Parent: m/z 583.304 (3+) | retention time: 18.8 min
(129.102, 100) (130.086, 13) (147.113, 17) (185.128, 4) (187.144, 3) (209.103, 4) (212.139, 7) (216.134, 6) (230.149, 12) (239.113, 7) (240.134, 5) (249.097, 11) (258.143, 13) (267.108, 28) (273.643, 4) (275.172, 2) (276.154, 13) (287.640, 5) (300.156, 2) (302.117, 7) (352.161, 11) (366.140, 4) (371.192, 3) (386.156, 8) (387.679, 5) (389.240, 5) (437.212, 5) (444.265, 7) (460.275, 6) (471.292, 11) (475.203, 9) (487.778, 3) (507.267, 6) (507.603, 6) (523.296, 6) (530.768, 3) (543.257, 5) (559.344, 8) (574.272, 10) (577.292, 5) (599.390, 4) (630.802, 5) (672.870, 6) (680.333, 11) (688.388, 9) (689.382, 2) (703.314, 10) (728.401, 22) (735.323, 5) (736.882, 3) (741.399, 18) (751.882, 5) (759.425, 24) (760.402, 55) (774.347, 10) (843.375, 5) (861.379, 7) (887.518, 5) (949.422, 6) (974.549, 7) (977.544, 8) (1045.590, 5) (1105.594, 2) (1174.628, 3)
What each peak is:
ion	m/z
y1 +K	147.113
y2 +E	276.154
y3 +I	389.240
y4 +A	460.275
y5 +V	559.344
y6 +E	688.388
y7 +A	759.425
y8 +K	887.518
y8^2	444.265
y9 +S	974.549
y9^2	487.778
y10 +A	1045.590
y10^2	523.296
y11 +E	1174.628
y13^2 +AV	672.870
y14^2 +H	741.399
b2 +HE	267.108
b4 +HA	475.203
b5 +V	574.272
b5^2	287.640
b6 +E	703.314
b6^2	352.161
b7 +A	774.347
b7^2	387.679
b8 +S	861.379
b13^2	680.333
b14^2 +I	736.882
y1-18	129.102
y1-17	130.086
y2-18	258.143
b2-18	249.097
b3-18	386.156
b8-18	843.375
a2	239.113
internal AI	185.128
internal HA	209.103
internal SK	216.134
internal AVE	300.156
internal AVEA	371.192
internal EHAV	437.212
Best candidate: HEHAVEASKAEVAIEK
Chance of being right: 99%
PTMs: none | Bond coverage: 14 of 15 | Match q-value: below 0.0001 | From protein: Uncharacterized protein (A0A7M7IMA8) | Residues: 130-145 | Species: Nasonia vitripennis | Measured neutral mass: 1746.890 Da
Further peaks fit a co-eluting peptide: TKPGM[+15.9949]LQSYQKPVGAK (3+, m/z 583.65): b2 230.149, y3 275.172, y5 471.292, y6 599.390, y9 977.544, y10 1105.594

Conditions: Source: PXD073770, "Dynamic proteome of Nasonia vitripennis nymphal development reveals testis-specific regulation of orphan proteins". Biological source: Nasonia vitripennis. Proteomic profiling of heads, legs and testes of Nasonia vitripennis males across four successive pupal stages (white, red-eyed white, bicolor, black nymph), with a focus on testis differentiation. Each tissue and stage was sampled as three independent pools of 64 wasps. The protein sample was treated with trypsin for digestion. MS instrument: Q Exactive HF.